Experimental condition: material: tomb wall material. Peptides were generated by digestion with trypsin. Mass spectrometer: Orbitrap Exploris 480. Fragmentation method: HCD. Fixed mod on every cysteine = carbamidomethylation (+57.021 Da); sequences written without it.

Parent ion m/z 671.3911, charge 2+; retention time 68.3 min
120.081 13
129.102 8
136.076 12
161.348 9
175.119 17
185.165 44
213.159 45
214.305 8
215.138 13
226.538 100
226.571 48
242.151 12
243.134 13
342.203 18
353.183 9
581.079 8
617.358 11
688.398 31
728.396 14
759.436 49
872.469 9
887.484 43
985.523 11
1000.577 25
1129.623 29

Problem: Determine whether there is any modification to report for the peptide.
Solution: Modifications to report: none.

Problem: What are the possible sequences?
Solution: {"VLELQAATVLER": 0.99}

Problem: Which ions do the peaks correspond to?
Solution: y1 175.119; a2 185.165; b2 213.159; internal LE-CO 215.138; internal LQ 242.151; internal LE 243.134; b3 342.203; y5 617.358; y6 688.398; y7 759.436; y8 887.484; y9 1000.577; y10 1129.623

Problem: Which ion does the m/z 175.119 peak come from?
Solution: The identity of the m/z 175.119 peak is y1: the last residue (R), charge 1+.

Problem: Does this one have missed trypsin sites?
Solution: Missed cleavages: none.

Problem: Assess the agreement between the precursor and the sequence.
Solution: The m/z should be 671.3905 in theory, so the error is +1.0 ppm.

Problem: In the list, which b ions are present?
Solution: b2 and b3.